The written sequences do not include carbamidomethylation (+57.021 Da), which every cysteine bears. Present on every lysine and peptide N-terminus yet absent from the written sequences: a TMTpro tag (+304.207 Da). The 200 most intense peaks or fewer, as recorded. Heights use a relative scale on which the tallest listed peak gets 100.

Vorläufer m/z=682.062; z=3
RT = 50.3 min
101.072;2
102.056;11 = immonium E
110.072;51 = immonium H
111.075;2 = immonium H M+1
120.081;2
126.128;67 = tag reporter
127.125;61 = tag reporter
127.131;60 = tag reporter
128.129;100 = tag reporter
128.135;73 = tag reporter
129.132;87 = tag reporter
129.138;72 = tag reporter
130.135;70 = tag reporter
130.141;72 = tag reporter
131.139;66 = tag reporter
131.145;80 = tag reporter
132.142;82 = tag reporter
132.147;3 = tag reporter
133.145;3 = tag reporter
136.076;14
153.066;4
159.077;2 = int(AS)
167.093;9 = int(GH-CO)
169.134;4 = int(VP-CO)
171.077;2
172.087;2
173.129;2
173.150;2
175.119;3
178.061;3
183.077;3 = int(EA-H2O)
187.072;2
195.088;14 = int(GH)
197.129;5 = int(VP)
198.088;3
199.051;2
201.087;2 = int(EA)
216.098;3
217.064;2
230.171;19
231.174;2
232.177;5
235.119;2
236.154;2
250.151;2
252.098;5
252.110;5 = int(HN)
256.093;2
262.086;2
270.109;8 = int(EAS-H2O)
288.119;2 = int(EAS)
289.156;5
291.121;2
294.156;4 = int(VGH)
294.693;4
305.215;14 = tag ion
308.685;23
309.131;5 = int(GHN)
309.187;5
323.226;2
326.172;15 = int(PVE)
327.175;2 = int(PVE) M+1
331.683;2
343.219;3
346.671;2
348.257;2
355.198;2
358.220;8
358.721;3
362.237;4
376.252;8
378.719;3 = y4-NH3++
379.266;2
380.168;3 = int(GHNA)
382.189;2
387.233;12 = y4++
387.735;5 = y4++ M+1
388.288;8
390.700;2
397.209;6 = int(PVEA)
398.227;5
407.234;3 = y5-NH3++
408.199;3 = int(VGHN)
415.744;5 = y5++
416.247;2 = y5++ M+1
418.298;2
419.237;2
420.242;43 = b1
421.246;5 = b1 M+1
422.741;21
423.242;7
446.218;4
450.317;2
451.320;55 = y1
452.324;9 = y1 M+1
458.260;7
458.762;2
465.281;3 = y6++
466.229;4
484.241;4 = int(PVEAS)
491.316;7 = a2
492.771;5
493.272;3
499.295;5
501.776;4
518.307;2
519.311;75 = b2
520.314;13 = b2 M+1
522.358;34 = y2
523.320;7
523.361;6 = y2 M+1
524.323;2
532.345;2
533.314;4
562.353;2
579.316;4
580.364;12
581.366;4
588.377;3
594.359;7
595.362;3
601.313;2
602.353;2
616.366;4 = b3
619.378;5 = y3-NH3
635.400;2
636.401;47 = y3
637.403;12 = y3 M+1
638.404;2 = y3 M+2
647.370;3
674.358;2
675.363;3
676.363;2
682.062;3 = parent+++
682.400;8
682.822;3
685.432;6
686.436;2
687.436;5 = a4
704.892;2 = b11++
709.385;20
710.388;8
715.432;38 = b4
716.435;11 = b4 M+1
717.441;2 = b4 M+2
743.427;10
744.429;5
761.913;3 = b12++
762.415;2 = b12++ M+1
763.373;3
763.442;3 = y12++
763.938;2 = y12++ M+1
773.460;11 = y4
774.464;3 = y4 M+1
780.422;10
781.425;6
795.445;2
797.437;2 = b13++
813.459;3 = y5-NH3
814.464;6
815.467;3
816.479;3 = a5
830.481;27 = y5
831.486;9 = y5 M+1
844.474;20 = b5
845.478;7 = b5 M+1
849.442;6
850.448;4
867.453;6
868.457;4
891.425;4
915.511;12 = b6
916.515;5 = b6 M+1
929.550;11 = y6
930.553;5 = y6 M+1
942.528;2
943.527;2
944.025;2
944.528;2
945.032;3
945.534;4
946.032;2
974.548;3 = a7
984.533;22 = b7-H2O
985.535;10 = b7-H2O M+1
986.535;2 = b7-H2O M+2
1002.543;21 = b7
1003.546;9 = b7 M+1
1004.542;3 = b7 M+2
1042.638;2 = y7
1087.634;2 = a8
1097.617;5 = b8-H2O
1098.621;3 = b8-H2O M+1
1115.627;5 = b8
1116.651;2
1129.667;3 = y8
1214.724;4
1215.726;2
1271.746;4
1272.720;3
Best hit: DVPVEASIVGHNAK
Conf.: 99%
PTMs: only the fixed ones; Calculated mass: 2043.1610 Da; Explained intensity: 78%; Bond coverage: 13 of 13; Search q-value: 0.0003; Precursor neutral mass: 2043.164 Da
Likely also present: AFADASM[Oxidation]NTAYEK [z=3] - 523.32 [b2], 580.36 [y2], 594.36 [b3], 709.39 [b4], 743.43 [y3], 780.42 [b5], 814.46 [y4], 867.45 [b6]

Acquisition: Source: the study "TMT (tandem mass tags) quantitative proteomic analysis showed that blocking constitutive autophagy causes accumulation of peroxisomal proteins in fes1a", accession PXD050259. Biological source: Arabidopsis thaliana. Sample conditions: material: seedlings; medium: MS solid medium. Proteins were digested with trypsin. The instrument in this experiment was Q Exactive HF; ions were fragmented by HCD.